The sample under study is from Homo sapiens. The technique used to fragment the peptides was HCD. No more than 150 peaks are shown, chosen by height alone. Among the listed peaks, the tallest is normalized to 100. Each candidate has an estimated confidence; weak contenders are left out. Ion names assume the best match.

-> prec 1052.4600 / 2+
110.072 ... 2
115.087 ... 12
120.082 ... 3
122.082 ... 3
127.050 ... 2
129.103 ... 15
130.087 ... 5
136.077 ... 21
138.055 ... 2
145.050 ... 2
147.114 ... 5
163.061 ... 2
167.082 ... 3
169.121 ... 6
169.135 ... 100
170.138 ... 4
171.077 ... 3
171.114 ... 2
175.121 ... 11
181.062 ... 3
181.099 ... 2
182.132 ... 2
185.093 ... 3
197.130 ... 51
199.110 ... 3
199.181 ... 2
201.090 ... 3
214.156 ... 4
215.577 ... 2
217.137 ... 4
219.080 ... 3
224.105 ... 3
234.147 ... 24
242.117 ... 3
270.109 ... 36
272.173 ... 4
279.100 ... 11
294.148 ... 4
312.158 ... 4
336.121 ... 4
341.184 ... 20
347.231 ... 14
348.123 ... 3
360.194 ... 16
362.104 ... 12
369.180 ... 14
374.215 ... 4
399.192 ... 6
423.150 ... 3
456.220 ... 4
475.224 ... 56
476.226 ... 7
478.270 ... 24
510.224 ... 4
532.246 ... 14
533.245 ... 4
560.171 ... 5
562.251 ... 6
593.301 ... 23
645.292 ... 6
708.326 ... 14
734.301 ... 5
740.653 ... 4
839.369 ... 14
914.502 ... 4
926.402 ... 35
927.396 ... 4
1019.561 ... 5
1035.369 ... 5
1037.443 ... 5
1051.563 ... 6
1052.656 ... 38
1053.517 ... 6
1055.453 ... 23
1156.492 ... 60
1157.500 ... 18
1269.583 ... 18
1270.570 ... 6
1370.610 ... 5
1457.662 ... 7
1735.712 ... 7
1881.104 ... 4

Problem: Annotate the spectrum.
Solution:
| m/z | ion |
|---|---|
| 147.114 | y1+ +K |
| 234.147 | y2+ +S |
| 347.231 | y3+ +L |
| 478.270 | y4+ +M |
| 593.301 | y5+ +D |
| 708.326 | y6+ +D |
| 839.369 | y7+ +M |
| 926.402 | y8+ +S |
| 1055.453 | y9+ +E |
| 1156.492 | y10+ +T |
| 1269.583 | y11+ +I |
| 1370.610 | y12+ +T |
| 1457.662 | y13+ +S |
| 270.109 | b3+ +GDP |
| 369.180 | b4+ +V |
| 532.246 | b5+ +Y |
| 734.301 | b7+ +DS |
| 129.103 | y1-H2O+ |
| 130.087 | y1-NH3+ |
| 1037.443 | y9-H2O+ |
| 242.117 | a3+ |
| 341.184 | a4+ |
| 169.135 | int(PV-CO) |
| 197.130 | int(PV) |
| 219.080 | int(SM) |
| 279.100 | int(YD) |
| 312.158 | int(DPV) |
| 348.123 | int(ESM) |
| 360.194 | int(PVY) |
| 362.104 | int(MDD) |
| 475.224 | int(DPVY) |
| 562.251 | int(PVYDS) |
| 136.077 | immonium Y |
| 170.138 | int(PV-CO) 13C |
| 476.226 | int(DPVY) 13C |
| 533.245 | b5+ 13C |
| 1157.500 | y10+ 13C |

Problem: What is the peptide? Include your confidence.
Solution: GDPVYDSTITESMDDMLSK (99%)